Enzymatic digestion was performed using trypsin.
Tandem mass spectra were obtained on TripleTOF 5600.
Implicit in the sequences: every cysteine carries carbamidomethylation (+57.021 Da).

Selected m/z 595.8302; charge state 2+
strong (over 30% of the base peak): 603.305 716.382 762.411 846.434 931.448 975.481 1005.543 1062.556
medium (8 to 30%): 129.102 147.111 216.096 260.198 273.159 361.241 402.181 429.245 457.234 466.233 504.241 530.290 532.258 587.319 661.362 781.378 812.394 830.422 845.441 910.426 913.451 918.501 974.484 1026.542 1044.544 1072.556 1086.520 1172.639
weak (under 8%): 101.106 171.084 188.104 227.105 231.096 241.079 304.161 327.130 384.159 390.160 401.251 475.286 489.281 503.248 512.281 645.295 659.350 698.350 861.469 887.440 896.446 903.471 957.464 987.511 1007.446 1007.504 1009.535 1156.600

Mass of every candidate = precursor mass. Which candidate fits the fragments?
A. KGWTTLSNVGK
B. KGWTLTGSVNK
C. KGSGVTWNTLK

Select C (KGSGVTWNTLK). Ion types: b and y; matched: 5 for A, 4 for B and 18 for C.

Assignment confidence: confident, 99%
Peak assignments: 147.111: y1 | 260.198: y2 | 361.241: y3 | 475.286: y4 | 661.362: y5 | 762.411: y6 | 861.469: y7 | 918.501: y8 | 1005.543: y9 | 1062.556: y10 | 273.159: b3 | 429.245: b5 | 530.290: b6 | 716.382: b7 | 830.422: b8 | 931.448: b9 | 466.233: b9(2+) | 1044.544: b10 | 129.102: y1-H2O | 987.511: y9-H2O | 512.281: b6-H2O | 698.350: b7-H2O | 812.394: b8-H2O | 913.451: b9-H2O | 457.234: b9-H2O(2+) | 1026.542: b10-H2O | 101.106: a1 | 401.251: a5 | 903.471: a9 | 587.319: precursor-NH3(2+) | 188.104: internal-NT-CO | 216.096: internal-NT